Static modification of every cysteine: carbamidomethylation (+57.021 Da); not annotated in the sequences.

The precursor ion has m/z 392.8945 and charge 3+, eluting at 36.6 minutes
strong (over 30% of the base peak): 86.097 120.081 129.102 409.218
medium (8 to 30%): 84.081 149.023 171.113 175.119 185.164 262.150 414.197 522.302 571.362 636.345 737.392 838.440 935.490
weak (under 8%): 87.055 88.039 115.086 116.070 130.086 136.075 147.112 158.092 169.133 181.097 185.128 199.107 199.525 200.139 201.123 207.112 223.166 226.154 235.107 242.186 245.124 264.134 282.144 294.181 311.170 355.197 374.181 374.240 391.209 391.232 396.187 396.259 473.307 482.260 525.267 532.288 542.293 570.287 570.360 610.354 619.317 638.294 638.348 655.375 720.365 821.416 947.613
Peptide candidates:
#1 IKPTTNIFSR | 98%
Mods: none; Chemical formula: C53H89N15O15; Calculated monoisotopic mass: 1175.6663 Da; Matched intensity: 71%; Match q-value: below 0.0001; Neutral mass: 1175.662 Da
Peak identities: 86.097 immonium L/I, 409.218 y3, 120.081 immonium F, 262.150 y2, 522.302 y4, 84.081 immonium K-NH3, 175.119 y1, 838.440 y7, 636.345 y5, 414.197 internal PTTN, 171.113 internal PT-CO, 935.490 y8, 737.392 y6, 245.124 y2-NH3, 199.107 internal PT, 158.092 y1-NH3, 391.209 y3-H2O, 655.375 b6, 87.055 immonium N, 638.348 b6-NH3, 181.097 internal PT-H2O, 226.154 internal KP, 619.317 y5-NH3, 235.107 internal FS, 720.365 y6-NH3, 821.416 y7-NH3, 242.186 b2, 207.112 internal FS-CO

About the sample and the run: Sampled organism(s): Schistosoma mansoni. Conditions of this sample: material: esophageal fragment of adult worm; time: adult, 45 days after mouse infection. The sample was digested using trypsin. Data acquired on Q Exactive HF.